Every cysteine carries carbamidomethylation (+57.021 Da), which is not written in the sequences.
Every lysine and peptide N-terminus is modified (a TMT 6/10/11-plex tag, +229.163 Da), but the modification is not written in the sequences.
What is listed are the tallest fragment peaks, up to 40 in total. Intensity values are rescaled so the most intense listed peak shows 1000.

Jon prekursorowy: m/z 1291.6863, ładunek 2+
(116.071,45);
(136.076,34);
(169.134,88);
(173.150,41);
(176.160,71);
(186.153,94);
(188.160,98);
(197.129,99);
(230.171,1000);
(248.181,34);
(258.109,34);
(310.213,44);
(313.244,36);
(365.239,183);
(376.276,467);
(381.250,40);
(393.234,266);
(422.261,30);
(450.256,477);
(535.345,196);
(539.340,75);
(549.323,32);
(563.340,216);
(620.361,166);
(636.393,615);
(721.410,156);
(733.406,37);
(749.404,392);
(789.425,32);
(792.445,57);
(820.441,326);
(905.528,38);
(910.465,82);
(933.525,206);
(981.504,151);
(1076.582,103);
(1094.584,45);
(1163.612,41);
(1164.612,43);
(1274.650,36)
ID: YGIGEALE[Methyl]SEPVIACNPYK (90%)
Modifications: methylation on E8
Chemical formula: C111[13C]8H186N24[15N]2O35S
Precursor neutral mass: 2581.358 Da
Order not shown by the fragments: E10-V12, C15-N16
Ion assignments:
(116.071,45) n/a;
(136.076,34) imm Y;
(169.134,88) internal PV-CO;
(173.150,41) n/a;
(176.160,71) n/a;
(186.153,94) n/a;
(188.160,98) n/a;
(197.129,99) internal PV;
(230.171,1000) whole tag;
(248.181,34) n/a;
(258.109,34) internal GEA;
(310.213,44) internal PVI;
(313.244,36) n/a;
(365.239,183) a(1);
(376.276,467) y(1);
(381.250,40) internal PVIA;
(393.234,266) b(1);
(422.261,30) a(2);
(450.256,477) b(2);
(535.345,196) a(3);
(539.340,75) y(2);
(549.323,32) n/a;
(563.340,216) b(3);
(620.361,166) b(4);
(636.393,615) y(3);
(721.410,156) a(5);
(733.406,37) y(4)-NH3;
(749.404,392) b(5);
(789.425,32) n/a;
(792.445,57) a(6);
(820.441,326) b(6);
(905.528,38) a(7);
(910.465,82) y(5);
(933.525,206) b(7);
(981.504,151) y(6);
(1076.582,103) b(8);
(1094.584,45) y(7);
(1163.612,41) b(9);
(1164.612,43) b(9) 13C;
(1274.650,36) b(10)-H2O

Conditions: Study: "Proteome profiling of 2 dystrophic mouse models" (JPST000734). The sample was sourced from Mus musculus. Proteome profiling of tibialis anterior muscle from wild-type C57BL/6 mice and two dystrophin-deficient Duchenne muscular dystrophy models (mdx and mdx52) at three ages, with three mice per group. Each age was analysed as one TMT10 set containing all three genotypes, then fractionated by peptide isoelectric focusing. Digest: trypsin. The measurements used Q Exactive as the mass spectrometer and HCD for fragmentation.